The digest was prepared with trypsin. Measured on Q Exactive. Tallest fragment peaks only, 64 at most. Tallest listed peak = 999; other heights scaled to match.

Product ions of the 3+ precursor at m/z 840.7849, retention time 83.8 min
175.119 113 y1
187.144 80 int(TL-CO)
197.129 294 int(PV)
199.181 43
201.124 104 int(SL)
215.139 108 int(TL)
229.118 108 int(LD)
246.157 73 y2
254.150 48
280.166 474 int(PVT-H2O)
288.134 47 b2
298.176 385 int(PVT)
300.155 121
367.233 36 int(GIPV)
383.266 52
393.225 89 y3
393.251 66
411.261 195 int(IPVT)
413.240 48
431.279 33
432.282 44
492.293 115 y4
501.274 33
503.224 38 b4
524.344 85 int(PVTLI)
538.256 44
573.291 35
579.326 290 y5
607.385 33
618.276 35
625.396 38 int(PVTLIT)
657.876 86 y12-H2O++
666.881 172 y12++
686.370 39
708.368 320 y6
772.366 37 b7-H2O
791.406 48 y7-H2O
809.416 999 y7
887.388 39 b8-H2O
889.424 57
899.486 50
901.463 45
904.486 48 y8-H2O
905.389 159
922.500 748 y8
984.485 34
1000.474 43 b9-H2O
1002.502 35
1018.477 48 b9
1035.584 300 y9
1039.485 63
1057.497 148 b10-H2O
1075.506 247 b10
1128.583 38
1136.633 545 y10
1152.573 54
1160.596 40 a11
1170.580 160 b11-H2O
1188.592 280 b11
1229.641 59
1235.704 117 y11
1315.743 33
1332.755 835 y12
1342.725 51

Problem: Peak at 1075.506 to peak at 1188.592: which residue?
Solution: They sit 113.086 apart, and that matches leucine or isoleucine (L/I) (residue mass 113.084).

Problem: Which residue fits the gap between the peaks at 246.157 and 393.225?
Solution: The separation is 147.068, consistent with phenylalanine (F) at residue mass 147.068.

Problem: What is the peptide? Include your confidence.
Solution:
  WTSQSSLDLGIPVTLITESVFAR (prob. 0.99)

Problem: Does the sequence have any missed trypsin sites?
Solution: Zero.

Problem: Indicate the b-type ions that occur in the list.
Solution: b2, b4, b9, b10 and b11.

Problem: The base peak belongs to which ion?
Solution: m/z: 809.416 | Ion: y7 | Description: the last 7 residues (TESVFAR), charge 1+

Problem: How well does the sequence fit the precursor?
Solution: Against the calculated m/z of 840.7830, the error is +2.3 ppm.